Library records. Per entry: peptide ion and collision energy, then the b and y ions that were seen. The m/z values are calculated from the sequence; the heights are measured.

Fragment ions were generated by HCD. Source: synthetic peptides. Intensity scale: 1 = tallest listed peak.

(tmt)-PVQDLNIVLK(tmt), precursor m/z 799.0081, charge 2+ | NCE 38
327.22|0.050 <b1>
376.28|0.940 <y1>
426.29|0.490 <b2>
489.36|0.700 <y2>
554.35|0.270 <b3>
588.43|0.470 <y3>
669.38|1.000 <b4>
701.51|0.160 <y4>
782.46|0.230 <b5>
815.56|0.210 <y5>
896.50|0.530 <b6>
928.64|0.280 <y6>
1009.59|0.380 <b7>
1043.67|0.110 <y7>
1108.66|0.270 <b8>
1171.72|0.100 <y8>
1221.74|0.130 <b9>
1270.79|0.030 <y9>

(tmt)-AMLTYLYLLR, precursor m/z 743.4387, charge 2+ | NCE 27
175.12|1.000 <y1>
288.20|0.070 <y2>
301.21|0.620 <b1>
401.29|0.060 <y3>
432.25|0.350 <b2>
545.33|0.300 <b3>
564.35|0.060 <y4>
646.38|0.170 <b4>
677.43|0.080 <y5>
809.44|0.200 <b5>
840.50|0.110 <y6>
922.53|0.270 <b6>
941.55|0.200 <y7>
1054.63|0.150 <y8>
1085.59|0.240 <b7>
1185.67|0.220 <y9>
1198.67|0.260 <b8>
1311.76|0.140 <b9>

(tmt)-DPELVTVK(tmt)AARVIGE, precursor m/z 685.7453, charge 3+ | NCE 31
148.06|0.050 <y1>
205.08|0.060 <y2>
318.17|0.030 <y3>
345.20|1.000 <b1>
417.23|0.010 <y4>
536.84|0.060 <y8^2>
571.29|0.130 <b3>
573.34|0.030 <y5>
586.37|0.040 <y9^2>
636.90|0.130 <y10^2>
644.37|0.040 <y6>
670.91|0.190 <b8^2>
684.38|0.150 <b4>
706.43|0.080 <b9^2>
715.41|0.080 <y7>
741.95|0.040 <b10^2>
742.97|0.130 <y12^2>
783.45|0.060 <b5>
807.49|0.010 <y13^2>
820.00|0.020 <b11^2>
856.02|0.560 <y14^2>
884.49|0.020 <b6>
1072.67|0.020 <y8>

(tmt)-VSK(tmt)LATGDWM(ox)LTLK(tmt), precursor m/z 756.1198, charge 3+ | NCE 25
329.24|0.043 <b1>
376.28|0.174 <y1>
387.27|0.029 <b3^2>
443.81|0.058 <b4^2>
479.33|0.116 <b5^2>
489.36|0.145 <y2>
518.81|0.029 <y6^2>
529.85|0.116 <b6^2>
558.36|0.029 <b7^2>
590.41|0.232 <y3>
615.88|1.000 <b8^2>
703.49|0.203 <y4>
708.92|0.217 <b9^2>
747.42|0.058 <y11^2>
782.43|0.304 <b10^2>
838.98|0.290 <b11^2>
850.53|0.072 <y5>
889.50|0.174 <b12^2>
946.04|0.130 <b13^2>
969.56|0.087 <y13^2>
1036.61|0.348 <y6>
1208.65|0.043 <y8>
1230.75|0.043 <b8>
1309.70|0.029 <y9>

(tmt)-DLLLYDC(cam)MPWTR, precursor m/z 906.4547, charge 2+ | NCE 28
175.12|0.320 <y1>
276.17|0.040 <y2>
345.20|0.650 <b1>
458.28|0.560 <b2>
559.30|0.240 <y4>
571.37|0.740 <b3>
684.45|0.590 <b4>
690.34|0.100 <y5>
847.51|0.220 <b5>
850.37|1.000 <y6>
962.54|0.790 <b6>
965.40|0.260 <y7>
1122.57|0.320 <b7>
1128.46|0.550 <y8>
1241.54|0.510 <y9>
1253.61|0.370 <b8>
1354.63|0.370 <y10>
1467.71|0.380 <y11>
1637.79|0.090 <b11>

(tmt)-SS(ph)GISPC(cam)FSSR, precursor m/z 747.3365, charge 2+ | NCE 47
175.12|1.000 <y1>
262.15|0.260 <y2>
317.20|0.520 <b1>
349.18|0.220 <y3>
377.17|0.130 <y6^2>
484.20|0.050 <b2>
496.25|0.220 <y4>
654.31|0.060 <b4>
656.28|0.060 <y5>
753.33|0.320 <y6>
840.37|0.240 <y7>
1010.47|0.120 <y9>

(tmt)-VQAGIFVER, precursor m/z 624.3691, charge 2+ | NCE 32
175.12|0.850 <y1>
304.16|0.050 <y2>
329.24|0.470 <b1>
403.23|0.050 <y3>
457.30|0.250 <b2>
528.33|0.160 <b3>
550.30|0.090 <y4>
585.36|0.360 <b4>
663.38|0.040 <y5>
698.44|0.910 <b5>
720.40|0.240 <y6>
791.44|0.330 <y7>
845.51|0.840 <b6>
919.50|1.000 <y8>
944.58|0.380 <b7>
1073.62|0.620 <b8>

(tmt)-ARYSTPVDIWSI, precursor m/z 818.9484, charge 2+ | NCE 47
132.10|0.130 <y1>
219.13|0.120 <y2>
301.21|0.120 <b1>
453.26|0.130 <b6^2>
457.31|0.170 <b2>
502.79|0.130 <b7^2>
560.30|1.000 <b8^2>
616.85|0.010 <b9^2>
620.37|0.020 <b3>
707.40|0.050 <b4>
808.45|0.080 <b5>
905.50|0.030 <b6>
1004.57|0.060 <b7>
1119.60|0.600 <b8>

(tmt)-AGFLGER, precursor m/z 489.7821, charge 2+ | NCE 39
175.12|1.000 <y1>
301.21|0.160 <b1>
304.16|0.030 <y2>
358.23|0.230 <b2>
361.18|0.070 <y3>
474.27|0.060 <y4>
505.30|0.780 <b3>
618.38|0.290 <b4>
621.34|0.040 <y5>
675.40|0.350 <b5>
678.36|0.170 <y6>
804.45|0.210 <b6>

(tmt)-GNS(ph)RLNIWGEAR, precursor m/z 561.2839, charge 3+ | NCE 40
175.12|0.570 <y1>
246.16|1.000 <y2>
287.19|0.070 <b1>
375.20|0.020 <y3>
401.23|0.080 <b2>
432.22|0.350 <y4>
476.23|0.030 <b6^2>
532.78|0.030 <b7^2>
557.81|0.070 <y9^2>
618.30|0.510 <y5>
731.38|0.150 <y6>
845.43|0.120 <y7>
958.51|0.080 <y8>